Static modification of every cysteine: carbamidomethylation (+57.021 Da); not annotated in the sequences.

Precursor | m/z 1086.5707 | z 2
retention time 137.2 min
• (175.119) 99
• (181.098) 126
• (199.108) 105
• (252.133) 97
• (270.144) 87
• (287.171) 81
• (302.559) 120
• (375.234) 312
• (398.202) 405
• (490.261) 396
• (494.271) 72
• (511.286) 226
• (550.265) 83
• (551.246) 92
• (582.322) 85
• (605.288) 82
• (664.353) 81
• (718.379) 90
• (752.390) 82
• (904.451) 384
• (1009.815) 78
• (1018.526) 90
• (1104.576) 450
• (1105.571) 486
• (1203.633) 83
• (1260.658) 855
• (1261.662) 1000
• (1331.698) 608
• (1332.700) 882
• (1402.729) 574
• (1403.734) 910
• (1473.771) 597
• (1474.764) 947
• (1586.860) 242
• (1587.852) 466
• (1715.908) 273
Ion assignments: 175.119 = y1, 181.098 = int TP-H2O, 199.108 = int TP, 252.133 = int PTA-H2O, 270.144 = int PTA, 375.234 = y3, 398.202 = int PTAQ, 490.261 = y4, 511.286 = int PTAQL, 582.322 = int PTAQLA, 605.288 = y5, 718.379 = y6, 752.390 = b8-H2O, 904.451 = y7, 1104.576 = y9, 1105.571 = y9 iso1, 1203.633 = y10, 1260.658 = y11, 1261.662 = y11 iso1, 1331.698 = y12, 1332.700 = y12 iso1, 1402.729 = y13, 1403.734 = y13 iso1, 1473.771 = y14, 1474.764 = y14 iso1, 1586.860 = y15
Potential peptides:
1. STPTAQLAAAGVSIWLDDLSR - high
Modifications: none | Molecular formula: C95H154N26O32 | Calculated mass: 2171.1222 Da | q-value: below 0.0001 | Protein: Transaldolase (tal, A0ACD4BAX5) | Location: 2-22 | Neutral mass: 2171.127 Da

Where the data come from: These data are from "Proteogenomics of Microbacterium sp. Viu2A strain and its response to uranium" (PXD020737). Sample species: Microbacterium sp. Experimental condition: strain: Viu2A. The sample was digested using trypsin. Instrument of acquisition: Q Exactive HF.